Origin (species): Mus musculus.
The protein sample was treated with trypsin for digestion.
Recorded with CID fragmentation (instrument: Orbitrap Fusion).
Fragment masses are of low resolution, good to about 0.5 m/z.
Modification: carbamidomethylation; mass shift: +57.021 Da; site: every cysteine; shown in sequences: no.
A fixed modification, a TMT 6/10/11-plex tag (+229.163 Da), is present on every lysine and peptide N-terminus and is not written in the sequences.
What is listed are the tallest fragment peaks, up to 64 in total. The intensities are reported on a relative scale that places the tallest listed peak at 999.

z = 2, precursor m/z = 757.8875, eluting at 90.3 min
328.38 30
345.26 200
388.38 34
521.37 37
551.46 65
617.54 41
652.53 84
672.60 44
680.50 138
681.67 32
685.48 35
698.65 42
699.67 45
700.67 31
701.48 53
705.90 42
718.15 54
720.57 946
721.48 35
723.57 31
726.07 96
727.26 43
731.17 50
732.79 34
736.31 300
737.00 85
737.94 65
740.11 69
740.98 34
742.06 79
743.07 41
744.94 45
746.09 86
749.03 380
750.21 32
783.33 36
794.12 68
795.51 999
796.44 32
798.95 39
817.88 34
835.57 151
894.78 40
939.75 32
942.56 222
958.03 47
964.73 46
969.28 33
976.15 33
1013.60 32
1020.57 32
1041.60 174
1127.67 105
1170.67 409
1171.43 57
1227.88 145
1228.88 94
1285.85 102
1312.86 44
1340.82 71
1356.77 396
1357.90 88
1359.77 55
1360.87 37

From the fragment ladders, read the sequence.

The precursor sits at m/z 757.8875 with charge 2+, so the neutral mass is 1513.760 Da.

Beginning at water plus a proton (19.018), read the y ions from the C-terminus:
y? 345.26: +326.24 = perhaps Y + Y
y? 720.57: +375.31 = a gap, not read here
y? 835.57: +115.00 = D
y? 964.73: +129.16 = E
y? 1127.67: +162.94 = Y
From: last y ion; to: whole peptide (MH+); difference: 387.10 = maybe A + S, or G + T, after taking off the terminal +229.16; order not shown

b-ion ladder, read starting at the N-terminus, from a single proton (1.007):
b2 388.38: +387.37 = maybe A + S, or G + T, after taking off the terminal +229.16; order not shown
b3 551.46: +163.08 = Y
b4 680.50: +129.04 = E
b5 795.51: +115.01 = D
b6 942.56: +147.05 = F
b7 1041.60: +99.04 = V
b8 1170.67: +129.07 = E
b9 1227.88: +57.21 = G
b10 1340.82: +112.94 = L/I
What is left from the last b ion to MH+ less water: 155.94 = R

Sequence with mass gaps: <387.37>YEDFVEGLR. Leu and Ile weigh the same, so both are written L.

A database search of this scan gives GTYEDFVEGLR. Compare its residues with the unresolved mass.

387.37: [TMT6plex]-GT, 387.232 by calculation
Peptide mass: 1513.762 Da (calculated).

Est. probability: 99%
Matched peaks:
- 328.38: y3-NH3
- 345.26: y3
- 388.38: b2
- 551.46: b3
- 652.53: a4
- 680.50: b4
- 681.67: b4 M+1
- 720.57: y6
- 721.48: y6 M+1
- 749.03: parent-H2O^2+
- 795.51: b5
- 796.44: b5 M+1
- 835.57: y7
- 942.56: b6
- 964.73: y8
- 1013.60: a7
- 1041.60: b7
- 1127.67: y9
- 1170.67: b8
- 1227.88: b9
- 1228.88: b9 M+1
- 1340.82: b10